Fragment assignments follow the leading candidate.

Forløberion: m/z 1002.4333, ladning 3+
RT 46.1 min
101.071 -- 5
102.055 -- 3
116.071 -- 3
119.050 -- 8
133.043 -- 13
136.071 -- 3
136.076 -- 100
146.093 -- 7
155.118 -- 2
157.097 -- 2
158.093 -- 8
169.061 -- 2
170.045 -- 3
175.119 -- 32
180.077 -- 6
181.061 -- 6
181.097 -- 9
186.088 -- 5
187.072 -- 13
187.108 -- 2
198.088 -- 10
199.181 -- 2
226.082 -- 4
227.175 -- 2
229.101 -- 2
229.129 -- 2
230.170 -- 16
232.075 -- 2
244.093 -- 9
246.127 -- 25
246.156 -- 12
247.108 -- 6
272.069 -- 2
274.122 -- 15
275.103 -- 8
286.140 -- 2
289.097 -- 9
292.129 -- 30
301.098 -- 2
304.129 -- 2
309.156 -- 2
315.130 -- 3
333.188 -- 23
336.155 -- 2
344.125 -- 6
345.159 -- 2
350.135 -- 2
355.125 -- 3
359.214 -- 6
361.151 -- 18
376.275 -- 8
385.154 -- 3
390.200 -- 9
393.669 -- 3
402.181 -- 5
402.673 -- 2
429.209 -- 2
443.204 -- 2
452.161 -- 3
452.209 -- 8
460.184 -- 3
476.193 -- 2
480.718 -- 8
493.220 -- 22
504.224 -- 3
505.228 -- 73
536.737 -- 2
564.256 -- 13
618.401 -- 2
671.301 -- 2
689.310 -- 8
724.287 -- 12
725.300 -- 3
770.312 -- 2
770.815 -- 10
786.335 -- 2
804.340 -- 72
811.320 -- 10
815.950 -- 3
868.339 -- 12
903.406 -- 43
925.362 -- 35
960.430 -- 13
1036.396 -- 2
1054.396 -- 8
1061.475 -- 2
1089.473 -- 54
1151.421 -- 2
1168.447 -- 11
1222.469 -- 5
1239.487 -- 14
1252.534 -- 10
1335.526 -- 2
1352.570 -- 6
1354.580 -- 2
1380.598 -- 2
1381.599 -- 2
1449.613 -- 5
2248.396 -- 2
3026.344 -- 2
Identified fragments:
ion	m/z
immonium Q	101.071
immonium E	102.055
immonium C(cam)	133.043
immonium Y	136.076
internal VG	157.097
y1-NH3	158.093
internal GE-H2O	169.061
y1	175.119
internal AN	186.088
internal GE	187.072
internal II-CO	199.181
internal NE-H2O	226.082
internal II	227.175
y2-NH3	229.129
tag ion	230.170
internal C[Carbamidomethyl]A	232.075
internal NE	244.093
y2	246.156
y5-NH3²⁺	274.122
internal VGE	286.140
internal QC[Carbamidomethyl]	289.097
internal YQ	292.129
internal ANE	315.130
y3	333.188
internal GEY	350.135
b1	390.200
internal QC[Carbamidomethyl]I	402.181
internal YQC[Carbamidomethyl]	452.161
y4-NH3	476.193
y4	493.220
b2	505.228
y5	564.256
b4-H2O	671.301
b4	689.310
y6	724.287
b5-H2O	786.335
b5	804.340
y7	811.320
y8	868.339
b6	903.406
y9	925.362
b7	960.430
y10-H2O	1036.396
y10	1054.396
a8	1061.475
b8	1089.473
y11-NH3	1151.421
y11	1168.447
y12-NH3	1222.469
y12	1239.487
b9	1252.534
y13	1352.570
b10	1380.598
b10+i	1381.599
Candidates:
#1 [TMT6plex]-C[Carbamidomethyl]DPSDVGEYQC[Carbamidomethyl]IIANEGGSC[Carbamidomethyl]AC[Carbamidomethyl]SAR	99%
PTMs: a TMT 6/10/11-plex tag on the N-terminus, carbamidomethylation on C1, carbamidomethylation on C11, carbamidomethylation on C20 and carbamidomethylation on C22
Monoisotopic mass: 3004.2622 Da
Mass error: +5.3 ppm
Bond coverage: 22 of 24
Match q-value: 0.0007
From protein: Titin (Ttn, A2ASS6)
Residues: 5905-5929
Neutral mass: 3004.278 Da

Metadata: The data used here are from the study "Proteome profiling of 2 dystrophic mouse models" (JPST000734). Species sampled: Mus musculus. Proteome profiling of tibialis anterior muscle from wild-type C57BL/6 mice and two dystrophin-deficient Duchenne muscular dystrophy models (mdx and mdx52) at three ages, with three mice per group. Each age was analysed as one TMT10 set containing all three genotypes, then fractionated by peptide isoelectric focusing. Conditions of this sample: strain: C57BL/6 background; material: tibialis anterior muscle; health: mixed: healthy and Duchenne muscular dystrophy models; time: 80 weeks of age; multiplexed genotypes: wild type, mdx, mdx52 (3 mice each); fraction: IEF fraction 07. Protein cleavage by trypsin. Precursors were fragmented using HCD; instrument: Q Exactive.